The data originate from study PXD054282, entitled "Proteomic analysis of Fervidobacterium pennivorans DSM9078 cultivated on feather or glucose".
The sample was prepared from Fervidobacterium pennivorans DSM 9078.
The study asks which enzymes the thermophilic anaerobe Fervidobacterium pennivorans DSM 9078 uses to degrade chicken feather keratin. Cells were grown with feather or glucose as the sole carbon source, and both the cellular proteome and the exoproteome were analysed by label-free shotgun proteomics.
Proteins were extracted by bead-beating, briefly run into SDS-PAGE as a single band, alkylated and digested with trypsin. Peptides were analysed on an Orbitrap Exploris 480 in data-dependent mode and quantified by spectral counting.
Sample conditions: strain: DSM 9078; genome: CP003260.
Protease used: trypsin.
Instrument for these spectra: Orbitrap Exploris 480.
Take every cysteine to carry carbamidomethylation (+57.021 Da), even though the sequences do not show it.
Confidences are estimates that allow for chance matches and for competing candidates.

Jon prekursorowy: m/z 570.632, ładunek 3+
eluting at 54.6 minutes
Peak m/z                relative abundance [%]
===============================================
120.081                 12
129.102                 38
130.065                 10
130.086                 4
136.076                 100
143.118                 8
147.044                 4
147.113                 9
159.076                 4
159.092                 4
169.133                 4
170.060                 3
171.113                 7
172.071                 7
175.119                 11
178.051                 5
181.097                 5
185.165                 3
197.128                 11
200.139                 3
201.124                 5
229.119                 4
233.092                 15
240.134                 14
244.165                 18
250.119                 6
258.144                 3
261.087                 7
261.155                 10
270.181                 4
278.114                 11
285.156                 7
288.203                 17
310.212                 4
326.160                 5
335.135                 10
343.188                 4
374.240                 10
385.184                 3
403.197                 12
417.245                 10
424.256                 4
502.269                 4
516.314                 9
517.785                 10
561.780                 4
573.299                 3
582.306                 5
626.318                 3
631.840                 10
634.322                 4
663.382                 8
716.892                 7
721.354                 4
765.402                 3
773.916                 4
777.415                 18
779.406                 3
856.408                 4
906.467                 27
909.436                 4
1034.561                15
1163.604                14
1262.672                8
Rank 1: YNGIVEKENFVEIR
Posterior probability: 99%
Alternatives: -
Theoretical neutral mass: 1708.8784 Da | Bond coverage: 12 of 13 | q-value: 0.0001 | Protein match: Phosphoesterase (MutT family) (Ferpe_1972, H9UES7) | Taxon: Fervidobacterium pennivorans | Order not shown by the fragments: E8-N9
Peak labels: 175.119 is y1; 288.203 is y2; 417.245 is y3; 516.314 is y4; 663.382 is y5; 906.467 is y7; 1034.561 is y8; 517.785 is y8^2; 1163.604 is y9; 582.306 is y9^2; 1262.672 is y10; 631.840 is y10^2; 716.892 is y12^2; 773.916 is y13^2; 278.114 is b2; 335.135 is b3; 573.299 is y9-H2O^2; 765.402 is y13-NH3^2; 261.087 is b2-NH3; 250.119 is a2; 143.118 is int. GI-CO; 171.113 is int. GI; 172.071 is int. NG; 201.124 is int. VE-CO; 229.119 is int. VE; 240.134 is int. EK-H2O; 258.144 is int. EK; 270.181 is int. GIV; 285.156 is int. NGI; 120.081 is imm(F); 136.076 is imm(Y)